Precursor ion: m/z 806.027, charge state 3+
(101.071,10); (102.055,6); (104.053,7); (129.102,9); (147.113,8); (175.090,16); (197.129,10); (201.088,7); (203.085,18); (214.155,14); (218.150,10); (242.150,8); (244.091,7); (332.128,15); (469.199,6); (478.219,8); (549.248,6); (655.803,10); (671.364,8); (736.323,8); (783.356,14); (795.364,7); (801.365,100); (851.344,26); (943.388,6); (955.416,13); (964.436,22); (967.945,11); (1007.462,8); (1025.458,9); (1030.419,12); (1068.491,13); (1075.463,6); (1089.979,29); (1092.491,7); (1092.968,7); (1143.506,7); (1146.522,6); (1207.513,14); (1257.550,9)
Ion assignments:
549.248 → y5
783.356 → y7 +PH
943.388 → y8 +C(cam)
1030.419 → y9 +S
1143.506 → y10 +L
1257.550 → y11 +N
1007.462 → y19++
203.085 → b2 +MA
332.128 → b3 +E
175.090 → a2
244.091 → int. GAD
102.055 → immonium E
104.053 → immonium M
Ranked matches:
#1 MAEASGADALELNLSC(cam)PHGMGER (90%)
Formula: C97H158N30O36S3; Calculated mass: 2415.0617 Da; Bond coverage: 9 of 22; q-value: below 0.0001; Organism: Mus musculus

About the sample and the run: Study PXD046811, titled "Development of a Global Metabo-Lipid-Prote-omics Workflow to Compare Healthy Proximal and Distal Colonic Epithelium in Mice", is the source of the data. Sample species: Mus musculus. Sample details: genotype: wild type; health: healthy. Peptides were produced with trypsin as the protease. Spectra were recorded on Q Exactive HF-X using HCD fragmentation.